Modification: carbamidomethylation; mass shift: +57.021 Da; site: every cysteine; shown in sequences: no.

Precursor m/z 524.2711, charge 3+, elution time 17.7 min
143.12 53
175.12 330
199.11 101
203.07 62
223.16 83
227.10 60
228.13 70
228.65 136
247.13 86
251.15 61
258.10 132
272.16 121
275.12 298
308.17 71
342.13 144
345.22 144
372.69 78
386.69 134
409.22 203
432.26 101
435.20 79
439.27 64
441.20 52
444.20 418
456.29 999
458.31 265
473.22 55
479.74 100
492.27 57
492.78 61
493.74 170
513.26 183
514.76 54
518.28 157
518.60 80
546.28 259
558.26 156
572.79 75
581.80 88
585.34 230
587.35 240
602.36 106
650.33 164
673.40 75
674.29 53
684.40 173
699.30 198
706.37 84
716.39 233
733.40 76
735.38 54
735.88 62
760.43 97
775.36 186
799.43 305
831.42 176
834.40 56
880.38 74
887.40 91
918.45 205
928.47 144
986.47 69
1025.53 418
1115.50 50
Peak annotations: y(1) = 175.12; y(4) = 456.29; y(4) 2+ = 228.65; y(5) = 585.34; y(6) = 684.40; y(7) = 799.43; y(8) = 928.47; y(9) = 1025.53; y(9) 2+ = 513.26; y(10) 2+ = 581.80; y(11) 2+ = 650.33; b(2) = 272.16; b(3) = 409.22; b(4) = 546.28; b(6) 2+ = 386.69; b(7) = 887.40; b(7) 2+ = 444.20; b(8) = 986.47; b(8) 2+ = 493.74; b(9) = 1115.50; b(9) 2+ = 558.26; y(4)-NH3 = 439.27; y(10)-H2O 2+ = 572.79; b(7)-H2O 2+ = 435.20; a(4) = 518.28; internal-PE-CO = 199.11; internal-PE = 227.10; internal-HH-CO = 247.13; internal-HH = 275.12; internal-PED = 342.13
Call: (+42.01)-TKHHPEDVEPALR
Est. probability: 99%
PTMs: acetylation on the N-terminus; Error: +1.0 ppm; Intensity explained: 62%; Source protein: Aldo-keto reductase family 1 member A1 (AKR1A1, P14550); Protein's organism: Homo sapiens; Neutral mass: 1569.791 Da

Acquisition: Organism: Homo sapiens. The sample: run type: fraction series; strain: Jurkat; material: cell lysate; extract: ubiquitinated peptides (COFRADIC enrichment); method: Q Exactive. The experiment used HCD for fragmentation.